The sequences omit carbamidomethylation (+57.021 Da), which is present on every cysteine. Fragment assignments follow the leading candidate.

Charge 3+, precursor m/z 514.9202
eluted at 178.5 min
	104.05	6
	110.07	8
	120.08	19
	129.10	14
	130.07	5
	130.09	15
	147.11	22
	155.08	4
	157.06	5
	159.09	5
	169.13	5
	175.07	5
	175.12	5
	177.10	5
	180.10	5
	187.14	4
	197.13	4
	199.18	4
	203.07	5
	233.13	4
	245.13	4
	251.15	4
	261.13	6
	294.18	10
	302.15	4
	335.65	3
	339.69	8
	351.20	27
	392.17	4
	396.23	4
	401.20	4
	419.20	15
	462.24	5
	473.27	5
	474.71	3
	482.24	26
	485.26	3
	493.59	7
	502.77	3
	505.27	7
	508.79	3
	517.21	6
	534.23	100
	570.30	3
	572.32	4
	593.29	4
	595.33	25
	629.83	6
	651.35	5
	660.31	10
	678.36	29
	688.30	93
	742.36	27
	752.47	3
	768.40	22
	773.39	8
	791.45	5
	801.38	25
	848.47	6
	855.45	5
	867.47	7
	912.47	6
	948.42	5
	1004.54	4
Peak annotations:
- imm(M), 104.05
- imm(F), 120.08
- y1-H2O, 129.10
- y1-NH3, 130.09
- y1, 147.11
- int(PG), 155.08
- int(LM[Oxidation]-CO), 233.13
- int(LM), 245.13
- int(LM[Oxidation]), 261.13
- y2, 294.18
- int(LMG), 302.15
- b6-H2O²⁺, 335.65
- y3, 351.20
- int(M[Oxidation]LM), 392.17
- b7²⁺, 401.20
- b3, 419.20
- y9-CH4SO²⁺, 473.27
- b8²⁺, 474.71
- y4, 482.24
- prec-CH4SO³⁺, 493.59
- y9²⁺, 505.27
- b4-NH3, 517.21
- b4, 534.23
- y5, 595.33
- a6, 660.31
- y6-CH4SO, 678.36
- b6, 688.30
- y6, 742.36
- a7, 773.39
- y7-CH4SO, 791.45
- b7, 801.38
- y8-CH4SO, 848.47
- y7, 855.45
- y8, 912.47
- b8, 948.42
Best match: RFDDPGLM[Oxidation]LMGFK
Confidence: high, 99%
PTMs: oxidation on M8; Formula: C69H107N17O19S2; Monoisotopic mass: 1541.7371 Da; Mass error: +1.1 ppm; Explained intensity: 79%; Cleavages seen: 10 of 12; Protein match: X-ray repair cross-complementing protein 6 (XRCC6, P12956); Protein's organism: Homo sapiens; Measured neutral mass: 1541.739 Da

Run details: organism=Homo sapiens. Sample details: material: cells; extract: HLA class I bound peptides (immunoprecipitation); fraction: SCX fraction 3. Ions fragmented via HCD.